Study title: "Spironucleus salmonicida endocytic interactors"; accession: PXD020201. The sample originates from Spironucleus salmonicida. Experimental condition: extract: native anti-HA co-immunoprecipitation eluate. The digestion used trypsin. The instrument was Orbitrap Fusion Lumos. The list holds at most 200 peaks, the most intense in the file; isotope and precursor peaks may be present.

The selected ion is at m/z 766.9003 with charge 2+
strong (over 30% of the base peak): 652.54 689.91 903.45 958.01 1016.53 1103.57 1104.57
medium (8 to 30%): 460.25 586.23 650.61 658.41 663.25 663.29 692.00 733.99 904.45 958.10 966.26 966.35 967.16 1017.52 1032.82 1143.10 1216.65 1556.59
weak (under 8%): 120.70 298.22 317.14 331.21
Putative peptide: ASSAISLSQLDEGVR [90%]
Modifications: none; Elemental formula: C63H109N19O25; Monoisotopic mass: 1531.7842 Da; Precursor error: +1.2 ppm; Bond coverage: 6 of 14; From protein: Signal recognition particle subunit SRP68 (SS50377_10433, V6M722); Protein positions: 160-174; Species: Spironucleus salmonicida; Measured neutral mass: 1531.786 Da
Annotated peaks:
  317.14 b4
  331.21 y3
  460.25 y4
  903.45 y8
  904.45 y8 isotope
  1016.53 y9
  1103.57 y10
  1104.57 y10 isotope
  1216.65 y11